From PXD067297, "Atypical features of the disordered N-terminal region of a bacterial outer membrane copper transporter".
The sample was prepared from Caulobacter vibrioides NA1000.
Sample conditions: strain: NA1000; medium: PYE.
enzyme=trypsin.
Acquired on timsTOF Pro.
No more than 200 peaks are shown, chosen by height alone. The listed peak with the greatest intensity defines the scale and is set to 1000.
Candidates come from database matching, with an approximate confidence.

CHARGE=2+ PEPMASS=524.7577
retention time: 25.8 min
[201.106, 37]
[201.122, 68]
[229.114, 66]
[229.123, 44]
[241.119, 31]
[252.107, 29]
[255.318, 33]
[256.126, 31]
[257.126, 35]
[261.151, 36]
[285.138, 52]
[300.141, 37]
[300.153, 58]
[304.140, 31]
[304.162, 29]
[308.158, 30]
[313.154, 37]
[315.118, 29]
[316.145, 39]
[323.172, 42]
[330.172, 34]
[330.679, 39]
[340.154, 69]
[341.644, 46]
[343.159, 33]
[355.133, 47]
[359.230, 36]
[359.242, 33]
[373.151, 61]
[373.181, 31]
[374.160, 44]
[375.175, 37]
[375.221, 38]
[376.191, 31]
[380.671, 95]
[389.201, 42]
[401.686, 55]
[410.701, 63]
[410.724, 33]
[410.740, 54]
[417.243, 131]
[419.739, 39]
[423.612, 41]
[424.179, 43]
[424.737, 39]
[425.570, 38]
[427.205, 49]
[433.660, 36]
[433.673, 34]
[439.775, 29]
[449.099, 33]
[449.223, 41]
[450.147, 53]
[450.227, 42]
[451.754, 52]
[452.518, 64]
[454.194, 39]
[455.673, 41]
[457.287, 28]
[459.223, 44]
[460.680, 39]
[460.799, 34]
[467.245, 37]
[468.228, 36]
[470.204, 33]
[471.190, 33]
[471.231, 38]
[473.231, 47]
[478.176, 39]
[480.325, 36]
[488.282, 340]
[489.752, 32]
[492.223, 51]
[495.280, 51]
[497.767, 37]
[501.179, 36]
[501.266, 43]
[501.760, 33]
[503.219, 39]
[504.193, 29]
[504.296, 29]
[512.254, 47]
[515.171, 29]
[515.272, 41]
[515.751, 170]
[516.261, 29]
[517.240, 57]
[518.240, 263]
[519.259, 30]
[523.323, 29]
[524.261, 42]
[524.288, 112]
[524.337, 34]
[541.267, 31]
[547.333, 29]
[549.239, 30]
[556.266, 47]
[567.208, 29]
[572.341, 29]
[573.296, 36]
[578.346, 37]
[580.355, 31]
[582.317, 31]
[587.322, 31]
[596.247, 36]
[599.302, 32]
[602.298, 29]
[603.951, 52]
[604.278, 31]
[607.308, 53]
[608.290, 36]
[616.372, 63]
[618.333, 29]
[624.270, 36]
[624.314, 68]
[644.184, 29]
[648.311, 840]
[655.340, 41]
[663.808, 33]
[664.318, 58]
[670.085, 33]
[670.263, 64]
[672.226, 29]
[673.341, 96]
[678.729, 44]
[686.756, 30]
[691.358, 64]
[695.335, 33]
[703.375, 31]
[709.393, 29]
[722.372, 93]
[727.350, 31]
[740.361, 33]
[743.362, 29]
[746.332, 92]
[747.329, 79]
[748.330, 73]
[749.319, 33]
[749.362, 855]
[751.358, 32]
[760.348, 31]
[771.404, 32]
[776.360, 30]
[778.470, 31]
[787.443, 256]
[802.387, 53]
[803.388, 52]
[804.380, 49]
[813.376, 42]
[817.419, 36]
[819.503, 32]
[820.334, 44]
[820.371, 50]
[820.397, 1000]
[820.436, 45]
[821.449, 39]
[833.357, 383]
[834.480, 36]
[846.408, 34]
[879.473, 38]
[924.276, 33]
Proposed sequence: DLATC(+57.02)ALRE (prob. 50%); or DIATC(+57.02)ALRE (prob. 50%)
The sequence fits with Ile and with Leu.
Ion assignments, assuming the first:
  820.40 y7
  749.36 y6
  648.31 y5
  488.28 y4
  515.75 precursor-H2O²⁺
  417.24 y3
  201.12 a2
  229.11 b2
  410.70 y7²⁺
  300.15 b3
  802.39 y7-H2O
  803.39 y7-H2O+i
  316.15 y5-NH3²⁺
  467.25 y8²⁺
  727.35 b7-H2O
  304.16 y2